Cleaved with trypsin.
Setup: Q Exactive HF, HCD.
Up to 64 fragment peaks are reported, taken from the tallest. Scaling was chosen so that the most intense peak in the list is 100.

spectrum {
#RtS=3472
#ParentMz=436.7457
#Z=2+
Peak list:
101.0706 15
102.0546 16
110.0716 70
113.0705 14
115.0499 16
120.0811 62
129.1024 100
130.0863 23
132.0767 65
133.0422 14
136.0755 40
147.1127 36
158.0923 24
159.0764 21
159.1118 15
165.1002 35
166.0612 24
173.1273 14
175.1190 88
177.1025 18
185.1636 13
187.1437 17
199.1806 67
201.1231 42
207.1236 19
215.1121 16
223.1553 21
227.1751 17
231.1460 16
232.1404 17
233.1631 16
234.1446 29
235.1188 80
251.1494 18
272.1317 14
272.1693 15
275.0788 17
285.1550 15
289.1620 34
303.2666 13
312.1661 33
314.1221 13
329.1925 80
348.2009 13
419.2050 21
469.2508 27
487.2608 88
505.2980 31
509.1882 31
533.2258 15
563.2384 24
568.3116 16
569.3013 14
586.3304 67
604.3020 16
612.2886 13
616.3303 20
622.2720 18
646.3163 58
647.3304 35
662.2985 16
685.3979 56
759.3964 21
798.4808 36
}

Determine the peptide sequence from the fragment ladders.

The precursor m/z of 436.7457 at charge 2+ translates to a neutral mass of 871.477 Da.

y series from the C-terminal end, starting value H2O + H+ (19.018):
y1 175.1190: +156.1012 = R
y2 289.1620: +114.0430 = N
y4 533.2258: +244.0638 = a gap that may be D + E (this step gives no order)
y5 646.3163: +113.0905 = L/I
y6 759.3964: +113.0801 = L/I
The gap from the last y ion to the whole peptide (MH+) is 113.09, which corresponds to L/I

Partial sequence: LLL[244.0638]NR. L = Leu or Ile.

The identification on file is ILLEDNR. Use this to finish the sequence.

244.0638: ED, 244.070 by calculation
The whole peptide comes to 871.476 Da, against 871.477 measured.

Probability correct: 85%
Competing matches: IIIEDNR (prob. 10%)
Explained peaks (top candidate): 102.0546 -> Imm-E | 158.0923 -> y1-NH3 | 175.1190 -> y1 | 199.1806 -> a2 | 227.1751 -> b2 | 272.1317 -> y2-NH3 | 289.1620 -> y2 | 533.2258 -> y4 | 646.3163 -> y5 | 759.3964 -> y6
Probable co-eluting peptide: NC[Carbamidomethyl]PHIVVGTPGR (3+), giving 232.1404 -> y2 | 275.0788 -> b2 | 329.1925 -> y3 | 487.2608 -> y5 | 586.3304 -> y6 | 622.2720 -> b5 | 685.3979 -> y7 | 798.4808 -> y8